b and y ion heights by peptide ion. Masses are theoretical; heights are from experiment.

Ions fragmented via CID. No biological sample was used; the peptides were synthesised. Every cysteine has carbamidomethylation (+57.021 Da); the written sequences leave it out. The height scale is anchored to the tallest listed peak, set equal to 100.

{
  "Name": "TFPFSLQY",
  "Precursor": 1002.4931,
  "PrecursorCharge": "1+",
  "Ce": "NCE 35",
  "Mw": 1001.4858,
  "Mz": [493.245, 510.256, 580.277, 657.324, 693.361, 754.377, 821.419],
  "intensity": [1, 2, 2, 11, 19, 100, 25],
  "ann": ["b4", "y4", "b5", "y5", "b6", "y6", "b7"]
}

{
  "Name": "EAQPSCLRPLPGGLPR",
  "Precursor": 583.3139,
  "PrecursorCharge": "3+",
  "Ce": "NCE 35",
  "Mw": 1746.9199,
  "Mz": [272.172, 298.679, 329.146, 403.748, 481.798, 499.299, 520.253, 538.340, 576.795, 596.352, 618.356, 661.872, 709.436, 710.398, 738.885, 774.427, 786.345, 806.488, 809.946],
  "intensity": [1, 5, 3, 3, 6, 3, 2, 3, 5, 14, 2, 5, 1, 100, 1, 5, 1, 5, 5],
  "ann": ["y2", "y6++", "b3", "y8++", "y9++", "y5", "b9++", "y10++", "b10++", "y6", "y11++", "y12++", "y7", "y13++", "b14++", "y14++", "b7", "y8", "y15++"]
}

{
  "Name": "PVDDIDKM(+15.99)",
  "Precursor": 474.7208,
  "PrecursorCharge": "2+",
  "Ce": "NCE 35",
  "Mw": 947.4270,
  "Mz": [166.053, 197.128, 294.148, 312.155, 392.198, 409.175, 427.182, 522.259, 540.266, 637.286, 655.293, 752.313, 783.388, 851.382],
  "intensity": [13, 23, 12, 13, 2, 13, 20, 17, 8, 16, 16, 100, 19, 12],
  "ann": ["y1", "b2", "y2", "b3", "b7++", "y3", "b4", "y4", "b5", "y5", "b6", "y6", "b7", "y7"]
}

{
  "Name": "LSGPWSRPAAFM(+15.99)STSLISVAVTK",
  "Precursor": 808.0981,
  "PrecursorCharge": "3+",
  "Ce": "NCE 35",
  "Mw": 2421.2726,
  "Mz": [248.160, 347.229, 355.198, 359.229, 415.771, 418.266, 441.235, 459.287, 476.754, 509.811, 512.272, 517.334, 541.277, 553.327, 585.806, 604.366, 626.844, 628.309, 659.324, 700.379, 702.840, 717.451, 735.897, 753.364, 771.416, 784.410, 796.880, 819.942, 830.535, 853.422, 881.463, 897.993, 909.964, 917.567, 941.509, 952.500, 953.480, 1003.014, 1018.614, 1023.537, 1034.548, 1038.533, 1083.075, 1088.067, 1105.646, 1111.586, 1138.591, 1155.102, 1170.605, 1252.682, 1399.750, 1404.673],
  "intensity": [6, 10, 3, 2, 3, 24, 6, 3, 10, 8, 35, 35, 6, 3, 19, 62, 13, 29, 73, 36, 32, 100, 51, 78, 51, 17, 46, 27, 65, 38, 8, 35, 62, 97, 22, 16, 46, 11, 36, 35, 14, 25, 27, 19, 75, 35, 13, 17, 21, 13, 3, 3],
  "ann": ["y2", "y3", "b4", "y7++", "y8++", "y4", "b8++", "y9++", "b9++", "y10++", "b10++", "y5", "b5", "y11++", "b11++", "y6", "y12++", "b6", "b12++", "y13++", "b13++", "y7", "y14++", "b14++", "y15++", "b7", "b15++", "y16++", "y8", "b16++", "b8", "y17++", "b17++", "y9", "y18++", "b9", "b18++", "b19++", "y10", "b10", "y19++", "b20++", "y20++", "b21++", "y11", "y21++", "b22++", "y22++", "b11", "y12", "y13", "b13"]
}

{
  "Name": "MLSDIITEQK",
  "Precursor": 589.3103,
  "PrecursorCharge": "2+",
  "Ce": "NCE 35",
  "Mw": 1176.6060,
  "Mz": [245.132, 275.171, 332.164, 404.214, 447.191, 467.248, 505.262, 523.790, 560.275, 618.346, 673.359, 731.430, 774.407, 846.457, 903.449, 933.489, 1031.508, 1046.573],
  "intensity": [23, 4, 4, 7, 7, 3, 36, 5, 19, 30, 17, 11, 5, 9, 5, 100, 4, 8],
  "ann": ["b2", "y2", "b3", "y3", "b4", "y8++", "y4", "y9++", "b5", "y5", "b6", "y6", "b7", "y7", "b8", "y8", "b9", "y9"]
}

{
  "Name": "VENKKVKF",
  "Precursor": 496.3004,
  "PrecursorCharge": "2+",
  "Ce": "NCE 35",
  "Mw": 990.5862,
  "Mz": [166.086, 229.118, 294.181, 300.179, 343.161, 382.245, 393.250, 413.761, 446.766, 471.256, 521.345, 599.351, 649.440, 698.420, 763.482, 892.525],
  "intensity": [3, 5, 10, 6, 4, 34, 4, 100, 6, 2, 6, 5, 5, 9, 12, 2],
  "ann": ["y1", "b2", "y2", "b5++", "b3", "y6++", "y3", "b7++", "y7++", "b4", "y4", "b5", "y5", "b6", "y6", "y7"]
}

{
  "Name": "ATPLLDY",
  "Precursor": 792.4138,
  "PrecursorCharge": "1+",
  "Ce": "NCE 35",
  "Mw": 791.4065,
  "Mz": [383.229, 410.192, 496.313, 611.340, 620.329],
  "intensity": [6, 1, 24, 20, 100],
  "ann": ["b4", "y3", "b5", "b6", "y5"]
}